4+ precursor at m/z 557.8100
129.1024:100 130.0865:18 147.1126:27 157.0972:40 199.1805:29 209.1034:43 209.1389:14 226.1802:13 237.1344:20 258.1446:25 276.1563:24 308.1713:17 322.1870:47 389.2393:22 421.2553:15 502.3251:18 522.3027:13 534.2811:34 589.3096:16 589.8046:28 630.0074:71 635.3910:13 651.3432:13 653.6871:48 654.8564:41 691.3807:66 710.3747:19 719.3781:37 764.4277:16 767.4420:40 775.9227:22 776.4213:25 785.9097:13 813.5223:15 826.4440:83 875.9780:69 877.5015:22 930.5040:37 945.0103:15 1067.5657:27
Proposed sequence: [Carbamyl]-LLAHVTLELQHYHQLLEK
Chance of being right: 99%
Backbone bonds with an ion: 15 of 17 | Organism: Homo sapiens | Measured neutral mass: 2227.211 Da | Order taken from the database: L9-Q10, H13-Q14
Peak identities: 147.11 y1 +K, 276.16 y2 +E, 389.24 y3 +L, 502.33 y4 +L, 767.44 y6 +HQ, 930.50 y7 +Y, 1067.57 y8 +H, 534.28 y8++, 654.86 y10++ +LQ, 719.38 y11++ +E, 775.92 y12++ +L, 826.44 y13++ +T, 875.98 y14++ +V, 630.01 y15+++ +H, 653.69 y16+++ +A, 691.38 y17+++ +L, 157.10 b1 +[Carbamyl]-L, 130.09 y1-NH3, 258.14 y2-H2O, 589.31 y9-H2O++, 589.80 y9-NH3++, 710.37 y11-H2O++, 129.10 a1, 209.10 int. AH, 209.14 int. HV-CO, 237.13 int. HV, 308.17 int. AHV, 322.19 int. LAH, 421.26 int. LAHV, 776.42 y12++ isotope

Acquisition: The origin of the sample is Homo sapiens. Conditions of this sample: run type: fraction series; strain: HEK293; material: cells; dose: 250 µg peptide; fraction: 03. Peptides were produced with trypsin as the protease. Frag. method: HCD.